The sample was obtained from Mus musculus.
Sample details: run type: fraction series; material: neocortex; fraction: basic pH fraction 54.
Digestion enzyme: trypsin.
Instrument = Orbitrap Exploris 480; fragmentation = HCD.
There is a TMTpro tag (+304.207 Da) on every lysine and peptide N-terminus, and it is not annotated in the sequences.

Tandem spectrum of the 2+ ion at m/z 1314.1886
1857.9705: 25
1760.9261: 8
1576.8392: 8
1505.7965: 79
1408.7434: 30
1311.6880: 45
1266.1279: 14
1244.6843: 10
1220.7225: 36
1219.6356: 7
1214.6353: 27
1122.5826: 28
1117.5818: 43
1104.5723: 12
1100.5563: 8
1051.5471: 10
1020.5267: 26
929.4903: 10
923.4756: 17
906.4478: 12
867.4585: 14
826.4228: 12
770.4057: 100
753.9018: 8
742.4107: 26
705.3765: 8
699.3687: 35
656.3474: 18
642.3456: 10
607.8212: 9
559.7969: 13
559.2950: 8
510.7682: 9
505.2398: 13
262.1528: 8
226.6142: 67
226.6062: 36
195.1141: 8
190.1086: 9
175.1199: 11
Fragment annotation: 175.1199 y1 | 195.1141 PP internal | 607.8212 y12^2+ | 642.3456 b3 | 656.3474 y13^2+ | 699.3687 b4 | 742.4107 a5 | 770.4057 b5 | 826.4228 y8 | 867.4585 b6 | 906.4478 y9-17 | 923.4756 y9 | 929.4903 y19^2+ | 1020.5267 y10 | 1051.5471 b8 | 1100.5563 y11-17 | 1104.5723 b9-18 | 1117.5818 y11 | 1122.5826 b9 | 1214.6353 y12 | 1219.6356 b10 | 1311.6880 y13 | 1408.7434 y14 | 1505.7965 y15 | 1576.8392 y16 | 1760.9261 y18 | 1857.9705 y19
Rank 1: SSYGAPPSAPPPPPPPPPQGGSQR (firm)
Precursor mass error: +6.2 ppm
Explained intensity: 73%
Cleavages seen: 14 of 23
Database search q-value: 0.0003
Residues the ladder does not order: S1-Y3, P7-S8, P17-Q23